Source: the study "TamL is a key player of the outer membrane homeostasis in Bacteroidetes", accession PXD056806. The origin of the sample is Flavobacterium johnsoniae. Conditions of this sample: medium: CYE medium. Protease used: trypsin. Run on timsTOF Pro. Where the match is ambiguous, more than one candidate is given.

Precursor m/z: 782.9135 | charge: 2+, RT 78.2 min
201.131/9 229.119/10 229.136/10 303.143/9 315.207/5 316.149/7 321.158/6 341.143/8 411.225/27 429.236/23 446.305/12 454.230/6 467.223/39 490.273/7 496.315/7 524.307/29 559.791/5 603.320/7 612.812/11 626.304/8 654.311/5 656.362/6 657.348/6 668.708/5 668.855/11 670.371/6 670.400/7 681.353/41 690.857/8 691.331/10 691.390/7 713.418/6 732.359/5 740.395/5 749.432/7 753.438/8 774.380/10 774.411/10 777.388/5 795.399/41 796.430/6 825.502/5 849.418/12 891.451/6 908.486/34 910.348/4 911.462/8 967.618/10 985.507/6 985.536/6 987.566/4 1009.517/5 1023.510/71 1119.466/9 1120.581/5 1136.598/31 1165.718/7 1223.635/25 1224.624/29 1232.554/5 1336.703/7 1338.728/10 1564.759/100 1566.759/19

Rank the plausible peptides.
DILSLDLNTLEYR
Probability correct: 0.99

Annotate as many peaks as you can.
1023.510 (y8); 681.353 (y5); 795.399 (y6); 467.223 (y3); 908.486 (y7); 1136.598 (y9); 524.307 (b5-H2O); 411.225 (b4-H2O); 1223.635 (y10); 429.236 (b4); 668.855 (y11 2+); 774.411 (precursor-NH3 2+); 229.119 (b2); 603.320 (y10-H2O 2+); 316.149 (internal SLD); 1336.703 (y11); 985.507 (b9); 891.451 (y7-NH3); 321.158 (y2-NH3); 657.348 (b6); 559.791 (y9-H2O 2+); 777.388 (y6-H2O)

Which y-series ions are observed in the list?
y3, y5, y6, y7, y8, y9, y10 and y11.

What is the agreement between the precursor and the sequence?
Referenced to the computed m/z of 782.9145, the error is -1.3 ppm.